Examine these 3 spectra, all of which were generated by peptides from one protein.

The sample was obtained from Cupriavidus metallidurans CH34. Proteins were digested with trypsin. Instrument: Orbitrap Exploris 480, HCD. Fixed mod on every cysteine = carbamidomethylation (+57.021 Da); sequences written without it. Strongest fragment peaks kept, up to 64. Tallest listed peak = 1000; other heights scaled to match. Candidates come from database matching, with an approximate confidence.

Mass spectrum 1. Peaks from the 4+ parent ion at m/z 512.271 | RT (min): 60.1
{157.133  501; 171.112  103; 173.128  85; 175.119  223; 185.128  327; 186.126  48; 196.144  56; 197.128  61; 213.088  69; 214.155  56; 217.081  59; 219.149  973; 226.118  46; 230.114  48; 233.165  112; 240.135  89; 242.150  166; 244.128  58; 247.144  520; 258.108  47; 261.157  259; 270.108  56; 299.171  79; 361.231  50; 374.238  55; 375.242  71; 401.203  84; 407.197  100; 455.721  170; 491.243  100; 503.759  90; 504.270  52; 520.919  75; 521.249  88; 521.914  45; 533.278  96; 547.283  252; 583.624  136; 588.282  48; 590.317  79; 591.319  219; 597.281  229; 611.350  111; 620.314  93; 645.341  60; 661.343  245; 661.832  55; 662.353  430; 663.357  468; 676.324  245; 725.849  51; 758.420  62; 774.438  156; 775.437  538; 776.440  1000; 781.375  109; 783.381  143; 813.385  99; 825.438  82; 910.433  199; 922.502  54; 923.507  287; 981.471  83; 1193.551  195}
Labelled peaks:
175.119: y1
547.283: y5
676.324: y6
813.385: y7
407.197: y7^2+
910.433: y8
455.721: y8^2+
981.471: y9
491.243: y9^2+
1193.551: y11
597.281: y11^2+
725.849: y13^2+
583.624: y16^3+
185.128: b2
157.133: a2
242.150: internal-ALG
299.171: internal-GLQ
Possible sequences:
* LALGLQEKPDAPHEGLSDR [0.99]

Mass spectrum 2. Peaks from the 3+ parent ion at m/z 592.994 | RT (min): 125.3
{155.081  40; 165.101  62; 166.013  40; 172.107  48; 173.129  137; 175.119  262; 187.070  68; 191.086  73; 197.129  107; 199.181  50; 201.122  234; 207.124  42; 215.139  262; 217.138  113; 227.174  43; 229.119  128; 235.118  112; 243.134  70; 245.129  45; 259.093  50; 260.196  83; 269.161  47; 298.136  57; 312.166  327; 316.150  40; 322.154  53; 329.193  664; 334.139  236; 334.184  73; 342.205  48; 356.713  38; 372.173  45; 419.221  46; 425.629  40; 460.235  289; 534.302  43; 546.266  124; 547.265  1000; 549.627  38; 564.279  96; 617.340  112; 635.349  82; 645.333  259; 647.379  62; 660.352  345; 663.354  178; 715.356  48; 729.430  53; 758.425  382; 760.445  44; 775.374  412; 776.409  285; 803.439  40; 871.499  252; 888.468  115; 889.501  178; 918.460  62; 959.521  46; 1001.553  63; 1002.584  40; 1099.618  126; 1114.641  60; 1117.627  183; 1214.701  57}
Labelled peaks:
175.119: y1
329.193: y3
165.101: y3^2+
460.235: y4
547.265: y5
660.352: y6
775.374: y7
888.468: y8
1001.553: y9
1114.641: y10
243.134: b2
564.279: b5
663.354: b6
889.501: b8
1002.584: b9
1117.627: b10
312.166: y3-NH3
546.266: b5-H2O
645.333: b6-H2O
758.425: b7-H2O
871.499: b8-H2O
1099.618: b10-H2O
215.139: a2
635.349: a6
155.081: internal-PG
173.129: internal-LS-CO
199.181: internal-IL-CO
201.122: internal-LS
207.124: internal-PH-CO
227.174: internal-IL
229.119: internal-LD
235.118: internal-PH
316.150: internal-DLS
322.154: internal-SPH
342.205: internal-LLD
Possible sequences:
* ELSPHVILLDLSMPGR [0.99]

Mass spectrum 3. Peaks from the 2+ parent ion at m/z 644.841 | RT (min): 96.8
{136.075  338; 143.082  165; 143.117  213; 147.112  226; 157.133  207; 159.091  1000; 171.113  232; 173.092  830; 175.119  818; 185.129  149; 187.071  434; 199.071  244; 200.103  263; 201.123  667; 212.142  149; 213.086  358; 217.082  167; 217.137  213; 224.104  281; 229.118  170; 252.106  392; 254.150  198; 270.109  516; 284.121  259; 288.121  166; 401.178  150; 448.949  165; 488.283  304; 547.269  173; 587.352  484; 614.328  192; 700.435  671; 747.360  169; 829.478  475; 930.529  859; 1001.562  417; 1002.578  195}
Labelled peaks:
175.119: y1
488.283: y4
587.352: y5
700.435: y6
829.478: y7
930.529: y8
1001.562: y9
217.082: b2
288.121: b3
199.071: b2-H2O
270.109: b3-H2O
Possible sequences:
* ESAATELVEALR [0.99]

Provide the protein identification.
Two component transcriptional regulator, LuxR family (Rmet_4516, Q1LEP5).

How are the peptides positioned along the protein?
ELSPHVILLDLSMPGR (45-60), ESAATELVEALR (105-116), LALGLQEKPDAPHEGLSDR (133-151).

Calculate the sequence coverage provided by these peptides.
Residues covered: 47; residues in the protein: 214; coverage: 22%.